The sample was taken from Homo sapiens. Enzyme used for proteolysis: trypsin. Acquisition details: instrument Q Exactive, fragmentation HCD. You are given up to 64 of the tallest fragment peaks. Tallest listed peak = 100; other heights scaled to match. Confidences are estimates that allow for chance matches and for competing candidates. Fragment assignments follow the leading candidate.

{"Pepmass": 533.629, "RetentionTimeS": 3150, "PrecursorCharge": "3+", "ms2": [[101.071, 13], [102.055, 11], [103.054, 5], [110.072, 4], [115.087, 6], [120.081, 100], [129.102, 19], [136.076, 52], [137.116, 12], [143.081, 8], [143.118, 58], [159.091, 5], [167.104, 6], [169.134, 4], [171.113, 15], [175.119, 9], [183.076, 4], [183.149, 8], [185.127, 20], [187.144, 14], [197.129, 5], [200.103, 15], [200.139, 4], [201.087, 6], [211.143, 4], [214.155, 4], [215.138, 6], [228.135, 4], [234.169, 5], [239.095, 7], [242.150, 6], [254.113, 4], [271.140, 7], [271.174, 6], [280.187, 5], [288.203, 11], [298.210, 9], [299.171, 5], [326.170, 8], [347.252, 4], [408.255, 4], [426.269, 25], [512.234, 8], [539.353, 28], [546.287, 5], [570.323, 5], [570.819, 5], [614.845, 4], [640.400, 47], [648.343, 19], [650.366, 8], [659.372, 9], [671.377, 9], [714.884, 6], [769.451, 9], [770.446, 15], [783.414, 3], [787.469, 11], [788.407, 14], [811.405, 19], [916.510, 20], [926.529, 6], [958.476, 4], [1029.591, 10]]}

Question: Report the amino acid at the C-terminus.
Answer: That is arginine (R).

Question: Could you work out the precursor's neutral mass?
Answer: Mass (neutral) 1597.865 Da, computed as (m/z − 1.00728) × 3.

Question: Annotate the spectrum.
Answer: 143.118 a2; 916.510 y7; 171.113 b2; 788.407 y6; 101.071 immonium Q; 102.055 immonium E; 288.203 y2; 1029.591 y8; 175.119 y1; 659.372 y5; 650.366 y11^2; 271.140 internal-AAQ; 714.884 y12^2; 271.174 y2-NH3; 546.287 y4; 570.819 y9-NH3^2; 570.323 y9-H2O^2; 614.845 y10^2

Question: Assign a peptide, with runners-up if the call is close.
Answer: GLEAAQIKELEELR
Confidence: 0.99

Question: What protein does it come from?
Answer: Nuclear mitotic apparatus protein 1 (NUMA1, Q14980), residues 1071 to 1084.

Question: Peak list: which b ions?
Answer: b2.

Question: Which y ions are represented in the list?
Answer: y1, y2, y4, y5, y6, y7, y8, y10, y11 and y12.

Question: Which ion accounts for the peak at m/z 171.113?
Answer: The peak at m/z 171.113 is the ion b2, which here means the first 2 residues (GL), charge 1+.